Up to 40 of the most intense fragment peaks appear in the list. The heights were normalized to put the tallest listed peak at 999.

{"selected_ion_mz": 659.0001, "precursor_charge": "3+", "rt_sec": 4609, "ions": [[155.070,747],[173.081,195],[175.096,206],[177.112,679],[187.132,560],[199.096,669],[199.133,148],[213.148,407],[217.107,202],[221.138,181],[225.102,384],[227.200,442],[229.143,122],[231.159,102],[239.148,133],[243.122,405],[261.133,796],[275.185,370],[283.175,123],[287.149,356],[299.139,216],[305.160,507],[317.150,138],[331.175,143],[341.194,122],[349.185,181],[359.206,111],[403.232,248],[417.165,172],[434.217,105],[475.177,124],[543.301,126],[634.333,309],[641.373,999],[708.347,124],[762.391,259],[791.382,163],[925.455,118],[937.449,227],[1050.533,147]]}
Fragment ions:
- 434.217: y3
- 634.333: y5
- 762.391: y6
- 925.455: y7
- 708.347: b7
- 937.449: b9
- 1050.533: b10
- 791.382: b8-H2O
Peptide matches:
- [Gln->pyro-Glu]-QAGFHALTQLYQSLVC[Carbamidomethyl]R (90%)
Elemental formula: C88H135N25O25S
Calculated monoisotopic mass: 1973.9782 Da
Precursor error: +0.2 ppm
Source protein: ALG-2 interacting protein X (ALiX, Q9VB05)
Position in protein: 251-267
Species: Drosophila melanogaster
Order not fixed by the main ion series: Q1-L7, T8-Q9, S13-L14, V15-R17

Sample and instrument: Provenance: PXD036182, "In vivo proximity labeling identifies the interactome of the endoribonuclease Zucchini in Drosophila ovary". Organism: Drosophila melanogaster. Sample details: material: ovary; extract: streptavidin-enriched biotinylated peptides. Enzyme: trypsin. The spectra come from Orbitrap Eclipse, and fragmentation was by HCD.